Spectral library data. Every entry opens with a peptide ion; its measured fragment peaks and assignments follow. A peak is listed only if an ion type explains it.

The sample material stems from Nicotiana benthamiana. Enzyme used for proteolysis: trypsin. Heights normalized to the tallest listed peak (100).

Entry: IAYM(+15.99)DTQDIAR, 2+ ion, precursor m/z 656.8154
348.187(10%) "b3"
359.237(4%) "y3"
474.258(6%) "y4"
564.758(2%) "y9++"
600.274(9%) "y10++"
602.331(9%) "y5"
610.256(6%) "b5"
693.283(8%) "b6-H2O"
818.410(6%) "y7"
965.425(22%) "y8"
1128.494(14%) "y9"
1312.614(100%) "precursor"
Confidence: 99%

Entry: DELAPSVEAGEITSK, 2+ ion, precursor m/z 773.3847
245.076(15%) "b2"
258.110(8%) "int EAG"
358.157(13%) "b3"
401.205(8%) "a4"
429.203(16%) "b4"
594.803(6%) "y12++"
651.353(6%) "y13++"
712.343(5%) "b7"
834.422(10%) "y8"
841.397(9%) "b8"
933.498(3%) "y9"
1020.526(2%) "y10"
1117.571(100%) "y11"
1188.620(4%) "y12"
Confidence: 99%

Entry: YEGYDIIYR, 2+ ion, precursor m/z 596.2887
265.114(14%) "a2"
293.112(9%) "b2"
338.181(8%) "y2"
350.134(4%) "b3"
564.347(7%) "y4"
587.781(7%) "precursor-NH3++"
628.229(2%) "b5"
679.375(26%) "y5"
741.304(4%) "b6"
842.438(7%) "y6"
899.463(100%) "y7"
1010.500(7%) "y8-H2O"
1011.486(3%) "y8-NH3"
1028.508(11%) "y8"
Confidence: 99%

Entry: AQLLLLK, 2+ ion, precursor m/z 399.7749
260.195(15%) "y2"
313.182(18%) "b3"
373.278(8%) "y3"
486.365(46%) "y4"
539.351(5%) "b5"
599.449(100%) "y5"
Confidence: 95%

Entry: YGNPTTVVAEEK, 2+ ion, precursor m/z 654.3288
318.109(11%) "b3-NH3"
335.140(44%) "b3"
516.212(10%) "b5-NH3"
544.285(24%) "y10++"
558.276(9%) "y5-NH3"
575.306(36%) "y5"
634.287(7%) "b6"
657.352(2%) "y6-NH3"
674.374(11%) "y6"
775.419(52%) "y7"
876.472(16%) "y8"
956.508(4%) "y9-NH3"
973.516(100%) "y9"
1087.568(6%) "y10"
1144.590(12%) "y11"
Confidence: 99%